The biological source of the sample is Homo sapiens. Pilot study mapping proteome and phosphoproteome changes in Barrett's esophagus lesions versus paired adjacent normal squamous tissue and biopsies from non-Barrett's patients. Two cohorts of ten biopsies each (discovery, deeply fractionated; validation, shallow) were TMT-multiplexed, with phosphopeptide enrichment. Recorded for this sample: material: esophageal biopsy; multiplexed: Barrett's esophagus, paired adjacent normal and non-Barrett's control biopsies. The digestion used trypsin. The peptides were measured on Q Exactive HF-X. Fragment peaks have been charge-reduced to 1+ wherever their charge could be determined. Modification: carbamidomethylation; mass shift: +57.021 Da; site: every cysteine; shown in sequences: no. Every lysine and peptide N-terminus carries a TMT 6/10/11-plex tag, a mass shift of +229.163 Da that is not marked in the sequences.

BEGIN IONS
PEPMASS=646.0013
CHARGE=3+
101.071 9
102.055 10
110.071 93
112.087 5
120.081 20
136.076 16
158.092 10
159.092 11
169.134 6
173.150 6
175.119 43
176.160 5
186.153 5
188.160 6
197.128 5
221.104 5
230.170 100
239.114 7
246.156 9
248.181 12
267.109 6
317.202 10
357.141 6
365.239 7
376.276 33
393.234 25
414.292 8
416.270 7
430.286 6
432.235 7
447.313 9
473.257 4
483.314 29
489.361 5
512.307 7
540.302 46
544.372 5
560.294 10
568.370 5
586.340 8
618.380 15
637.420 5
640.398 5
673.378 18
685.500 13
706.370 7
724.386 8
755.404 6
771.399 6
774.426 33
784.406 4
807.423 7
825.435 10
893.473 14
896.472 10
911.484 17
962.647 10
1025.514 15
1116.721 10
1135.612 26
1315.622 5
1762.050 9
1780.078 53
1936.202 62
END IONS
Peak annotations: y1 +R (175.119) | y2 +A (246.156) | y3 +W (432.235) | y4 +Q (560.294) | y5 +L (673.378) | y6 +T (774.426) | y7 +H (911.484) | b1 +Y (393.234) | b2 +F (540.302) | b4 +PS (724.386) | b5 +T (825.435) | b6 +A (896.472) | b7 +E (1025.514) | y1-NH3 (158.092) | y7-H2O (893.473) | b4-H2O (706.370) | b5-H2O (807.423) | a1 (365.239) | a2 (512.307) | internal HT-H2O (221.104) | internal HT (239.114) | internal EH (267.109) | imm. Q (101.071) | imm. E (102.055) | imm. H (110.071) | imm. R-NH3 (112.087) | imm. F (120.081) | imm. Y (136.076) | imm. W (159.092) | whole tag (230.170)
Interpretation: YFPSTAEHTLQWAR
Match probability: 99%
Next best: none
PTMs: only the fixed ones | Calculated mass: 1934.9842 Da | Mass error: -1.1 ppm | Explained intensity: 59% | Backbone bonds with an ion: 12 of 13 | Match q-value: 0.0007 | Protein: Ubiquitin-like modifier-activating enzyme 7 (UBA7, P41226) | Protein positions: 603-616